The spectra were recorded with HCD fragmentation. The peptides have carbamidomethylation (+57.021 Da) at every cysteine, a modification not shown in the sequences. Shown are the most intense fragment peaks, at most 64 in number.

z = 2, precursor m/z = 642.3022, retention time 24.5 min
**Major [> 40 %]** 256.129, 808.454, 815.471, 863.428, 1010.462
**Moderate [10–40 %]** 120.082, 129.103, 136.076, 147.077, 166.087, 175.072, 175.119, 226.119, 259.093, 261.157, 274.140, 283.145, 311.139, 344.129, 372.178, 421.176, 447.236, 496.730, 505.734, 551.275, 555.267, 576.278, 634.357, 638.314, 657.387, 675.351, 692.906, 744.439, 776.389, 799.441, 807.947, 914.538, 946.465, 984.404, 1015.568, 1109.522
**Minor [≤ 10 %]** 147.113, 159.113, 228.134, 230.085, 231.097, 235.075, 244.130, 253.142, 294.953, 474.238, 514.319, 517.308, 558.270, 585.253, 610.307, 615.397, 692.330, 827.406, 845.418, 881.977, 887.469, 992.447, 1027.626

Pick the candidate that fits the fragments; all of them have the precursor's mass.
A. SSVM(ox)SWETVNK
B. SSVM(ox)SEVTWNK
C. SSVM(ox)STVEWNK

Result: C, SSVM(ox)STVEWNK. For the b and y ions, the match counts are 11 for A, 12 for B and 14 for C.

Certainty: 99%
Identified fragments:
863.428 y7
1010.462 y8
256.129 b3-H2O
447.236 y3
946.465 y8-CH4SO
576.278 y4
776.389 y6
129.103 y1-H2O
261.157 y2
274.140 b3
675.351 y5
421.176 b4
555.267 y9++
175.072 b2
1109.522 y9
147.077 a2
505.734 y8++
496.730 y8-H2O++
147.113 y1
992.447 y8-H2O
845.418 y7-H2O
235.075 int M(ox)S
244.130 y2-NH3
558.270 y4-H2O